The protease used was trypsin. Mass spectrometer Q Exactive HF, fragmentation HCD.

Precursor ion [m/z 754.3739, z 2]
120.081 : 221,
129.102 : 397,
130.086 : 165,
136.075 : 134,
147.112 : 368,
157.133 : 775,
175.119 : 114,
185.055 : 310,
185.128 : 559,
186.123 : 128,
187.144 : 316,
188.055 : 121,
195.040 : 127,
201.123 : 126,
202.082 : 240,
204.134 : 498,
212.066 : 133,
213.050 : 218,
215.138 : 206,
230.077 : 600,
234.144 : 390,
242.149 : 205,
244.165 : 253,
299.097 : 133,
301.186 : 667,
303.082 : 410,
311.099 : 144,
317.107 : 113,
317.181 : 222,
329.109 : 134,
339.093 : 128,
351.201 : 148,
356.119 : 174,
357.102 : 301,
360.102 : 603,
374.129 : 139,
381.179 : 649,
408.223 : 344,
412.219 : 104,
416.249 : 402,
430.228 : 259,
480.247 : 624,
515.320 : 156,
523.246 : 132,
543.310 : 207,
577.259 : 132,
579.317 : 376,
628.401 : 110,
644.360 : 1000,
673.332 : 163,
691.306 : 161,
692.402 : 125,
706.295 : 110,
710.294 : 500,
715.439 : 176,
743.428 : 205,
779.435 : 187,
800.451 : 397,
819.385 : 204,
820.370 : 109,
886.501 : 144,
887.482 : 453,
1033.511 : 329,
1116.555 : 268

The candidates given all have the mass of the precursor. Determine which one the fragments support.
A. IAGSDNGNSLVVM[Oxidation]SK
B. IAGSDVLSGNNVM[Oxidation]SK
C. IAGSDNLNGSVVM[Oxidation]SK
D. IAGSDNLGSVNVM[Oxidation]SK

Option A: IAGSDNGNSLVVM[Oxidation]SK. Per candidate, the matched b and y ions number 9 for A, 6 for B, 7 for C and 6 for D.

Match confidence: 99%
Annotation:
mz,ion
147.11,y1+
234.14,y2+
381.18,y3+
480.25,y4+
579.32,y5+
692.40,y6+
779.44,y7+
185.13,b2+
242.15,b3+
129.10,y1-H2O+
130.09,y1-NH3+
317.18,y3-CH4SO+
416.25,y4-CH4SO+
515.32,y5-CH4SO+
628.40,y6-CH4SO+
886.50,y9-CH4SO+
157.13,a2+
299.10,SDN-H2O internal
317.11,SDN internal
374.13,GSDN internal